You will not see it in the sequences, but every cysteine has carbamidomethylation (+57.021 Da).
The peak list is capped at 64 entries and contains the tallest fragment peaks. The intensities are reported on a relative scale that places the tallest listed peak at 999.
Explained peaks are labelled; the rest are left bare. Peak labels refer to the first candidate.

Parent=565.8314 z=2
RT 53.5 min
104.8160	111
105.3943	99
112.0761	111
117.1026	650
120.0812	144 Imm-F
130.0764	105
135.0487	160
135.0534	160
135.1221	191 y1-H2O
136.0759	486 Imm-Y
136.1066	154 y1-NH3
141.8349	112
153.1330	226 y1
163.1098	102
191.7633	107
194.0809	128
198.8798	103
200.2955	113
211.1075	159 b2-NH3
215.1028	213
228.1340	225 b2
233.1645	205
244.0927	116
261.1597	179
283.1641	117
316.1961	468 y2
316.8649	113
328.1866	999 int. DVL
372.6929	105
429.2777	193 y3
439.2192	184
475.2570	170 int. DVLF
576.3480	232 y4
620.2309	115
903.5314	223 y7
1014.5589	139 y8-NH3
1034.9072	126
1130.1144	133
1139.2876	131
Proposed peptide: VQDVLFLYK[Label:13C(6)]
Probability correct: 0.99
Modifications: a heavy SILAC label on K9
Formula: C49[13C]6H85N11O14
Precursor mass error: +0.3 ppm
Intensity explained: 51%
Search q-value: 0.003
Protein match: Protein FAM234A (Fam234a, Q8C0Z1)
Taxon: Mus musculus
Stretches of unproven order: V1-Q2, D3-L5

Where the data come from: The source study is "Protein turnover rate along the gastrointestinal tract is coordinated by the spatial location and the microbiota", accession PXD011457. Sampled organism(s): Mus musculus. Recorded for this sample: treatment: germ-free. Proteolysis was carried out with trypsin. Precursor fragmentation: HCD.